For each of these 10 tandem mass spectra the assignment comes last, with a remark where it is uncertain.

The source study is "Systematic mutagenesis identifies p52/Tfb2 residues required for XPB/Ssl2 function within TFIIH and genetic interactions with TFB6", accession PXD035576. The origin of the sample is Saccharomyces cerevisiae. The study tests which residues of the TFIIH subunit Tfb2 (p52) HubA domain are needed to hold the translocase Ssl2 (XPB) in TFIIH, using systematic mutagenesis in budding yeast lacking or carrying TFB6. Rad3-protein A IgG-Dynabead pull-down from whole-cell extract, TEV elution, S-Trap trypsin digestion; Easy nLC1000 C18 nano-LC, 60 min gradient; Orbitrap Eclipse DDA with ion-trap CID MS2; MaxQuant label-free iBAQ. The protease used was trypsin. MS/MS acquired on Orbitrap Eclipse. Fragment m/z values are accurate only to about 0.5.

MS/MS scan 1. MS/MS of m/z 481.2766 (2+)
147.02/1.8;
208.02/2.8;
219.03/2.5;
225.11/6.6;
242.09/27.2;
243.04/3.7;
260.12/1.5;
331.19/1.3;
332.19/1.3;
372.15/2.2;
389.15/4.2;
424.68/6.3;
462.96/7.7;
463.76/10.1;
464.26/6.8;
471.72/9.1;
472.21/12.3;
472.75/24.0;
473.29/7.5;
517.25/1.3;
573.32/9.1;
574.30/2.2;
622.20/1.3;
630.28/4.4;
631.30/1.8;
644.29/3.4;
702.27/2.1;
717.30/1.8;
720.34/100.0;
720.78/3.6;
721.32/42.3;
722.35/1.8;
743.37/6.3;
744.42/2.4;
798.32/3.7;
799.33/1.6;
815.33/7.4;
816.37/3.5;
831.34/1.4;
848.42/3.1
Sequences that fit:
- LQFQNAIK: 99%
Modifications: none
From protein: General transcription and DNA repair factor IIH subunit TFB2 (TFB2, Q02939)
Identified fragments:
147.02,y1+
225.11,b2-NH3+
242.09,b2+
260.12,y2+
331.19,y3+
372.15,b3-NH3+
389.15,b3+
424.68,y7++
472.21,prec-H2O++
517.25,b4+
573.32,y5+
574.30,y5+ M+1
702.27,b6+
720.34,y6+
798.32,b7-NH3+
799.33,b7-NH3+ M+1
815.33,b7+
816.37,b7+ M+1
848.42,y7+

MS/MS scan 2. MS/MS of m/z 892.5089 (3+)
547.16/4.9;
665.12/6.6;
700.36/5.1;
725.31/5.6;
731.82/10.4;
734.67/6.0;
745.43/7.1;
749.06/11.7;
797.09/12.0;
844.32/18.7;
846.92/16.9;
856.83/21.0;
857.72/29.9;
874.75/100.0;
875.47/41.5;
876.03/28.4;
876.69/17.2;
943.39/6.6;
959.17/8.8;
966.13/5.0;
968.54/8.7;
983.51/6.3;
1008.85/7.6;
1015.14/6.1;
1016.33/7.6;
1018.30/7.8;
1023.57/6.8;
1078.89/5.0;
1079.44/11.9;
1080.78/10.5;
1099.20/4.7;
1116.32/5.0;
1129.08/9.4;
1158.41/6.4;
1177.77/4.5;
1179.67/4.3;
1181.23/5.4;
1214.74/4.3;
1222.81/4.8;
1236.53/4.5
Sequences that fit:
- ALELNLSVLHSWVQLVQIIVTDGK: 90%
Modifications: none
From protein: Nucleoporin NUP192 (NUP192, P47054)
Identified fragments:
731.82,b13++
745.43,y7+
959.17,y17-H2O++
966.13,b17++
968.54,y17++
1079.44,b19++
1129.08,b20++
1177.77,b11+

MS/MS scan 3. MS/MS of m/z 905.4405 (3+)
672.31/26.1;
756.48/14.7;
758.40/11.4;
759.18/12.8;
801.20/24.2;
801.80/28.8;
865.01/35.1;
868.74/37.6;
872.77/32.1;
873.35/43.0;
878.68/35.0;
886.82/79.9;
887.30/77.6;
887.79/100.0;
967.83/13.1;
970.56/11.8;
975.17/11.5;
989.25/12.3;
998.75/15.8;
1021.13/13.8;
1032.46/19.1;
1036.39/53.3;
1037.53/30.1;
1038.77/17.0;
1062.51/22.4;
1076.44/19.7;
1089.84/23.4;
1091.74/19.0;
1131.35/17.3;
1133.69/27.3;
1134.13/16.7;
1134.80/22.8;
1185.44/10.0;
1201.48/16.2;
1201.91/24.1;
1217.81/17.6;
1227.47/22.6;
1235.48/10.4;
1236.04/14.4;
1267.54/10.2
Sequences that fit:
- SGNSQLTLASSSSTSAVESSQTGSTIAR: 60%
Identified fragments:
872.77,b9+
878.68,y18++
1133.69,b12+
1185.44,y24++
1217.81,y12-H2O+
1235.48,b26++

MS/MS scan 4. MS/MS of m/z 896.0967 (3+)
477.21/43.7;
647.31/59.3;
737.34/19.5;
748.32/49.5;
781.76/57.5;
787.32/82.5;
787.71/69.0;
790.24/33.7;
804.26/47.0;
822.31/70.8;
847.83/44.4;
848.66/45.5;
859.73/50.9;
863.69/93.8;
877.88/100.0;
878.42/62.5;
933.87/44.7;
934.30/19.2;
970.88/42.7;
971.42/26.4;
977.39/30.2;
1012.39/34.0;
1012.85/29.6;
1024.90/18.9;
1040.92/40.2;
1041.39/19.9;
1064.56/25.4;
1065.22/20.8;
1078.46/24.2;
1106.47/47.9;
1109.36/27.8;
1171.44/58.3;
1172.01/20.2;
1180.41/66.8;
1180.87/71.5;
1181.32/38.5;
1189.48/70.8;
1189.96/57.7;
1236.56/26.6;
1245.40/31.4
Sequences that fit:
- VITYEGSLYSDFETSQEYNLLSK: 90%
Modifications: none
From protein: General transcription and DNA repair factor IIH subunit TFB2 (TFB2, Q02939)
Identified fragments:
477.21,b4+
737.34,y6+
787.32,y13++
1012.39,y17++
1040.92,y18++
1064.56,y9-NH3+

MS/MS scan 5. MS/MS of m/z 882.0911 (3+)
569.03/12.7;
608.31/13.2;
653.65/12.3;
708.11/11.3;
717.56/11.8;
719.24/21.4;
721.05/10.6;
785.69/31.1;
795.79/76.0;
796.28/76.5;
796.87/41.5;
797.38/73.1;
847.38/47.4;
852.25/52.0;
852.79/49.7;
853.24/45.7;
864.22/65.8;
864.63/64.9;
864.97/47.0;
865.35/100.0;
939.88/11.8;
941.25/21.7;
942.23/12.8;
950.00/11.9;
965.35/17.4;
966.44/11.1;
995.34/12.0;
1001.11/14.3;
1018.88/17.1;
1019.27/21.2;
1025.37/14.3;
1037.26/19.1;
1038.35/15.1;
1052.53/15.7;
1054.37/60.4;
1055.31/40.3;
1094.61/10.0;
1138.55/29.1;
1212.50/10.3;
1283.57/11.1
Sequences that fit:
- NSPAEDDVIIPQDILDCVVTNSMR: 60%
Identified fragments:
608.31,y5+
796.28,y14++
852.25,y15++
941.25,b9+
942.23,b9+ M+1
1019.27,b19++
1054.37,b10+
1055.31,b10+ M+1
1138.55,y20++

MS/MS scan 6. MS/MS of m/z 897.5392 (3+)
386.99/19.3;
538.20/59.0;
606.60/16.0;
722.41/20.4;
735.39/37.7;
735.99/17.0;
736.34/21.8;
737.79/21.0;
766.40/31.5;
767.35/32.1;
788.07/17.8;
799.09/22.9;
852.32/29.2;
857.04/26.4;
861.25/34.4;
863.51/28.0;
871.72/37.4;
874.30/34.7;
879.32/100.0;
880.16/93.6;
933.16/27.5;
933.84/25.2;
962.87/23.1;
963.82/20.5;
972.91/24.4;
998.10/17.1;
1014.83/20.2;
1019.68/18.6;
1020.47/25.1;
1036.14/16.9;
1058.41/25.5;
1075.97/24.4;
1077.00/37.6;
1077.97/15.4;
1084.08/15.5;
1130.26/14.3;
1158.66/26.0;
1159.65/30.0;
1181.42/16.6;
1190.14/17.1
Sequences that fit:
- ISLIIIIPFIYNIVWQLLYSLR: 60%
Identified fragments:
538.20,y4+
766.40,b7+
863.51,b8+
962.87,y15++
1019.68,y16++
1020.47,b17++
1075.97,y17++
1077.00,b18++
1158.66,b19++

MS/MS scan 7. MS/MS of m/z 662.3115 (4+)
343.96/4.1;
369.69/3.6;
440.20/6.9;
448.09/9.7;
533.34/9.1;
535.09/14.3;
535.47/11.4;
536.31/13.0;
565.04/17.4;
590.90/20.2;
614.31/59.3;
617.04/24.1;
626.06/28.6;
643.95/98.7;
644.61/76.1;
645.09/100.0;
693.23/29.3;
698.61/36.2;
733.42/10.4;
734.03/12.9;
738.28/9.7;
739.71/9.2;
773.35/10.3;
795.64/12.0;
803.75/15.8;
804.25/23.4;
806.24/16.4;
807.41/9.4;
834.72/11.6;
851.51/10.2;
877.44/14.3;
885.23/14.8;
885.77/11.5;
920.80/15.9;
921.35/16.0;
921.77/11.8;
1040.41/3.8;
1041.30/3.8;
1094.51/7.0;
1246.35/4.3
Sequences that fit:
- GHSHIVQDCTLTADGAYALSASWDK: 90%
From protein: Small ribosomal subunit protein RACK1 (ASC1, P38011)
Identified fragments:
448.09,y3+
535.09,y4+
590.90,b17+++
614.31,b18+++
693.23,y6+
739.71,b14++
804.25,b16++
806.24,y7+
807.41,y7+ M+1
877.44,y8+
885.23,b17++
921.35,b18++
1040.41,y9+
1094.51,y10-NH3+

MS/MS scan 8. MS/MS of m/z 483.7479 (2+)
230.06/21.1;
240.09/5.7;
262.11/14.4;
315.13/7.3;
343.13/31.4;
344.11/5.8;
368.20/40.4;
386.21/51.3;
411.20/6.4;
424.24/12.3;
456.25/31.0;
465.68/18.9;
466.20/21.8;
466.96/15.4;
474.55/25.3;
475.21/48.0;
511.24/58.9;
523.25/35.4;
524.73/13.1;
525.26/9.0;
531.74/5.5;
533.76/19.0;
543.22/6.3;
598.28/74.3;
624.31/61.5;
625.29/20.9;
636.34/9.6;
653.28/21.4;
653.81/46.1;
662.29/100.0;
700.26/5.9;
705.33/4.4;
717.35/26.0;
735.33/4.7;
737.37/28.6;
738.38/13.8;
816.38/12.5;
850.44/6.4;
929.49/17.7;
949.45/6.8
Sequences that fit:
- DNLLSYNK: 98%
Modifications: none
From protein: Putative ATP-dependent RNA helicase YLR419W (YLR419W, Q06698)
Identified fragments:
230.06,b2+
315.13,a3+
343.13,b3+
424.24,y3+
456.25,b4+
475.21,prec-H2O++
511.24,y4+
525.26,b5-H2O+
543.22,b5+
624.31,y5+
625.29,y5+ M+1
737.37,y6+
738.38,y6+ M+1

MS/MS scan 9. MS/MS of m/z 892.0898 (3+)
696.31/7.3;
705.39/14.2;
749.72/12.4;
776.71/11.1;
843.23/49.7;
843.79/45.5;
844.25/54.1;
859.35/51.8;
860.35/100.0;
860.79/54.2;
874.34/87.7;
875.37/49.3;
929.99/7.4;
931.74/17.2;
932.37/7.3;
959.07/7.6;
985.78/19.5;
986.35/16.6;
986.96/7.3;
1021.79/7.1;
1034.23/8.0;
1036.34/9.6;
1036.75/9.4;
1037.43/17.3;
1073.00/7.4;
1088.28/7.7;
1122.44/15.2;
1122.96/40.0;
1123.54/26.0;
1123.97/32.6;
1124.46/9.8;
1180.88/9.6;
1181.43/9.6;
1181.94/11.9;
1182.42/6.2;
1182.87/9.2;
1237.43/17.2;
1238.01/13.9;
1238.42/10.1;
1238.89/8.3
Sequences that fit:
- EEDQTIVDFWEVLNEFKFEEK: 60%
Identified fragments:
860.35,b14++
1036.34,y16++

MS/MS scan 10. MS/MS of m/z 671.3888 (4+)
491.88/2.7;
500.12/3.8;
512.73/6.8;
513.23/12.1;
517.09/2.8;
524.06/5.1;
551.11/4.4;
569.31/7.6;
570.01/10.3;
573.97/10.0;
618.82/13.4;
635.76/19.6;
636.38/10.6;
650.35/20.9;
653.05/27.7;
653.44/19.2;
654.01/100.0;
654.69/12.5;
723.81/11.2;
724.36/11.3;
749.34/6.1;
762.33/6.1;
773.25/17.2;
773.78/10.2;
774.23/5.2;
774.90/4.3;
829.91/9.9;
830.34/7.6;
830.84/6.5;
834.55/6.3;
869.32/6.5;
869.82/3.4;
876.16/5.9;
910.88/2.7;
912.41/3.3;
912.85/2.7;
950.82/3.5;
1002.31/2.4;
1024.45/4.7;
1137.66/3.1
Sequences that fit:
- GSIIKVLEALIVFLNAHLAFNSANK: 90%
Modifications: none
From protein: General transcription and DNA repair factor IIH subunit TFB4 (TFB4, Q12004)
Identified fragments:
513.23,b10++
618.82,b12++
650.35,y12++
724.36,y13++
773.25,y14++
829.91,y15++
1002.31,b19++
1024.45,b10+
1137.66,b11+